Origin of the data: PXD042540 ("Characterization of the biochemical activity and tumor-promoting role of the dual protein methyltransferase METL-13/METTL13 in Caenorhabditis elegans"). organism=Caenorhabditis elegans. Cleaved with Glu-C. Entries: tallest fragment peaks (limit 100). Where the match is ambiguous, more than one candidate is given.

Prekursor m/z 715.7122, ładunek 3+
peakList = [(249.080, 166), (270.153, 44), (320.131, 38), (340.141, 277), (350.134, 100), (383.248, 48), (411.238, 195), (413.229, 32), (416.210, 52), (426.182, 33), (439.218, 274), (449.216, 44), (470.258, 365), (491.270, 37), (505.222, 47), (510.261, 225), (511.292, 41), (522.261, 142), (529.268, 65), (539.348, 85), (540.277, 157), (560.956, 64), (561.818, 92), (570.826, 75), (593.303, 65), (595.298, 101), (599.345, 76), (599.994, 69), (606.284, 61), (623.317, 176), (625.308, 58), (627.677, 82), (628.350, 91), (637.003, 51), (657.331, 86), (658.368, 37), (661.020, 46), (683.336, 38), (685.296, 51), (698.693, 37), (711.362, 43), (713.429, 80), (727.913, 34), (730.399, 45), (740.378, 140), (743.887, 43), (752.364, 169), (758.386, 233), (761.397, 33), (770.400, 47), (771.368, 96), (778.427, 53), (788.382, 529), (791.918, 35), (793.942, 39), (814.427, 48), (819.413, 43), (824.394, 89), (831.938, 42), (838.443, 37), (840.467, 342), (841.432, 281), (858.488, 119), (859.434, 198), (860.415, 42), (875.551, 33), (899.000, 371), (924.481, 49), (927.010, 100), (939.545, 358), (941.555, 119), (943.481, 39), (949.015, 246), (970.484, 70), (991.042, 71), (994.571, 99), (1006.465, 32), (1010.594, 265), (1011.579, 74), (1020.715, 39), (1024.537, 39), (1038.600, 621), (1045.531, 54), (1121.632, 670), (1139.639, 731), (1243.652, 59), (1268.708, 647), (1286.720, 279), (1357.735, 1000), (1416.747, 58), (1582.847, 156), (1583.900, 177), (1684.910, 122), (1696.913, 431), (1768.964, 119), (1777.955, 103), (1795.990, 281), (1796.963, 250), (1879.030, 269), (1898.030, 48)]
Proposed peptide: [Delta:H(2)C(2)]-TGIIKPGM[Oxidation]VVTFAPQNVTTE - medium, 70%; alternatively none of these - very low, 30%
Observed mass: 2144.115 Da
Peak assignments:
* 1357.74 = b13
* 1139.64 = b11
* 1121.63 = b11-H2O
* 1268.71 = b12-H2O
* 1038.60 = b10
* 788.38 = y7
* 1696.91 = b16
* 939.55 = b9
* 840.47 = b8
* 1795.99 = b17
* 1286.72 = b12
* 1879.03 = b18-H2O
* 949.02 = b18 2+
* 859.43 = y16-NH3 2+
* 540.28 = internal PQNVT
* 1582.85 = b15
* 1777.96 = b17-H2O
* 561.82 = b11-NH3 2+
* 539.35 = b5
* 991.04 = b19-NH3 2+
* 416.21 = internal NVTT
* 924.48 = y17 2+
* 449.22 = y4
* 511.29 = b10-NH3 2+
* 727.91 = b14 2+
* 1006.47 = y9